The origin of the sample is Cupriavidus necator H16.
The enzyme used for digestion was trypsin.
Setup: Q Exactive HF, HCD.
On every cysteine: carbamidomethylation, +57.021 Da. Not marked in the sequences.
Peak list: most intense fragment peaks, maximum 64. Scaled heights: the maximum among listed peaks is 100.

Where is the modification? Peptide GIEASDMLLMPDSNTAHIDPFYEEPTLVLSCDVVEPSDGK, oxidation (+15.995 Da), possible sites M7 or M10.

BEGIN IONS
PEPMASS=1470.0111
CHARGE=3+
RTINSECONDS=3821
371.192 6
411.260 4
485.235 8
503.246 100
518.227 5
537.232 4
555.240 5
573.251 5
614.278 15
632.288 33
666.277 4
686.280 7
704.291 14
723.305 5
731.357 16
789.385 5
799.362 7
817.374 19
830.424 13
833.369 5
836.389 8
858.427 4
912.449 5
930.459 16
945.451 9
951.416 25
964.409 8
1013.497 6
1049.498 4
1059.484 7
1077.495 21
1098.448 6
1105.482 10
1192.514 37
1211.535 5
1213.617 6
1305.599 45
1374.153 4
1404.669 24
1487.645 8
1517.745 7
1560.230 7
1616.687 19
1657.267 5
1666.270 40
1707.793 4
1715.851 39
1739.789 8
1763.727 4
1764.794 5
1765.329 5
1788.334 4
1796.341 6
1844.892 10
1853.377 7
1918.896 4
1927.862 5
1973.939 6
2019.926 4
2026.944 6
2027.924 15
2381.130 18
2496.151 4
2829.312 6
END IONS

Fits M10, not M7: b7 at 704.291, b8 at 817.374 and b9 at 930.459. Site: M10. Peptide: GIEASDMLLM(+15.99)PDSNTAHIDPFYEEPTLVLSCDVVEPSDGK.

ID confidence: 0.99
Assignments:
- y5, 503.25
- y12, 1305.60
- y30^2+, 1666.27
- y16, 1715.85
- y11, 1192.51
- y6, 632.29
- y13, 1404.67
- b10, 1077.50
- b8, 817.37
- y21, 2381.13
- y7, 731.36
- b9, 930.46
- y6-18, 614.28
- b7, 704.29
- y8, 830.42
- y10, 1105.48
- y17, 1844.89
- y9, 945.45
- y31^2+, 1739.79
- y5-18, 485.24
- b8-18, 799.36
- y14, 1517.75
- b7-18, 686.28
- b10-18, 1059.48
- y28^2+, 1560.23
- b4, 371.19
- y32^2+, 1796.34
- y18, 1973.94
- b10-64, 1013.50
- b9-18, 912.45
- b6, 573.25
- b6-18, 555.24
- y30-18^2+, 1657.27
- a8, 789.39
- a10, 1049.50
- y16^2+, 858.43
- y22, 2496.15
- internal PFYEE, 666.28
- internal PTLV, 411.26
- internal PFYE, 537.23
- y31-64^2+, 1707.79